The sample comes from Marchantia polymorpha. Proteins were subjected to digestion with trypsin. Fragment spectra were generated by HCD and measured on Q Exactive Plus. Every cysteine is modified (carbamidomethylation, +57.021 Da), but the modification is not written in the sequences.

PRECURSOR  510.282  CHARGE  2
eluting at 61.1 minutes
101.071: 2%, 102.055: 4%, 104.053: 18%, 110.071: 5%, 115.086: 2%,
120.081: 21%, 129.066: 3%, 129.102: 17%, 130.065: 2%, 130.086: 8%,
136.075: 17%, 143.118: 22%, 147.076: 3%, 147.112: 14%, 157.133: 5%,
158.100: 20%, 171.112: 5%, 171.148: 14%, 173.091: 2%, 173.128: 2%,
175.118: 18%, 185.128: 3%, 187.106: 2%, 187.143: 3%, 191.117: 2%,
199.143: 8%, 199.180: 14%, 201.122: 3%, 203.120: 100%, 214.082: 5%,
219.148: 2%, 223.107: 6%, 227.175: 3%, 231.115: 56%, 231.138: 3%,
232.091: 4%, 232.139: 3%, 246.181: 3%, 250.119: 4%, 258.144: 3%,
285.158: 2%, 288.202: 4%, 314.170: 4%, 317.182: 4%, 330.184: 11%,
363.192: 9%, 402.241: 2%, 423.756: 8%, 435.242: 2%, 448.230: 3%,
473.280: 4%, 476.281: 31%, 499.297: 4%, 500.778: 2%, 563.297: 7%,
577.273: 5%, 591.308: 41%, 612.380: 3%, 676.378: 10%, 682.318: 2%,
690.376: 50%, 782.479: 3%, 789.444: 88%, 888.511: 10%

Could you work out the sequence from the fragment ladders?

Since the precursor at m/z 510.282 has charge 2+, its neutral mass is 1018.549 Da.

From the C-terminus, the y series, with water plus one proton (19.018) as its origin:
y1 175.118: +156.100 = R
y 476.281: +301.163 = an open gap
y 591.308: +115.027 = D
y 690.376: +99.068 = V
y 789.444: +99.068 = V
y 888.511: +99.067 = V
Intact peptide (MH+) less the final y ion: 131.05 = M

Reading from the N-terminal end, the b series starts at a proton (1.007):
b2 231.115: +230.108 = possibly E + T, or M + V
b3 330.184: +99.069 = V

From these steps alone: MVVVD<301.163>R.

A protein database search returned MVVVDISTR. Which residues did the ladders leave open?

IST accounts for the 301.163 gap (calc. 301.164).
The peptide's calculated mass is 1018.548 Da.

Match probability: 99%
Fragment annotation: 175.118: y1 +R; 476.281: y4 +IST; 591.308: y5 +D; 690.376: y6 +V; 789.444: y7 +V; 888.511: y8 +V; 231.115: b2 +MV; 330.184: b3 +V; 203.120: a2; 171.148: internal-VV-CO; 173.128: internal-IS-CO; 199.143: internal-VV; 201.122: internal-IS; 314.170: internal-VVD; 104.053: immonium M